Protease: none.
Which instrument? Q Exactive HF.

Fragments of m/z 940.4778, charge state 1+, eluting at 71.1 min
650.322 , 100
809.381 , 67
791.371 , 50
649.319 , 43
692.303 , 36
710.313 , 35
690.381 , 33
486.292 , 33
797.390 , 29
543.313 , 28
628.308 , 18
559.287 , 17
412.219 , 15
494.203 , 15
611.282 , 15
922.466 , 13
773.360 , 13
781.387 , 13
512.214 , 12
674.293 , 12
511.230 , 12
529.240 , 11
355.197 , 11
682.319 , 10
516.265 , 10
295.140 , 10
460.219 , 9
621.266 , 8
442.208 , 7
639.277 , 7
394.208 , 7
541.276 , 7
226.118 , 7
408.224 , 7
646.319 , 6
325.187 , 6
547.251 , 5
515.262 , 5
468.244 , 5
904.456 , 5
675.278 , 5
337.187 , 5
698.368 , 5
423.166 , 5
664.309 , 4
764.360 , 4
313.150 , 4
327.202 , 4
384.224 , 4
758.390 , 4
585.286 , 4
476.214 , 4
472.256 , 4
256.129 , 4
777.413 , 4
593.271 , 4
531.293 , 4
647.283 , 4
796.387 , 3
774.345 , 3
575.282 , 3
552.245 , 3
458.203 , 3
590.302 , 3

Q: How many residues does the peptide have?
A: Number of residues: 9.

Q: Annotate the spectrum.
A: 486.292 y(5)+, 543.313 y(6)+ +G, 690.381 y(7)+ +F, 777.413 y(8)+ +S, 552.245 b(5)+, 639.277 b(6)+ +S, 710.313 b(7)+ +A, 809.381 b(8)+ +V, 621.266 b(6)-H2O+, 692.303 b(7)-H2O+, 791.371 b(8)-H2O+, 611.282 a(6)+, 682.319 a(7)+, 781.387 a(8)+, 922.466 prec-H2O+, 256.129 int. PSA, 313.150 int. GPSA, 355.197 int. PSAV

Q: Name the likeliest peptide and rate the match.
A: YSFGPSAVL
Match confidence: 99%

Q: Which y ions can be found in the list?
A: y5, y6, y7 and y8.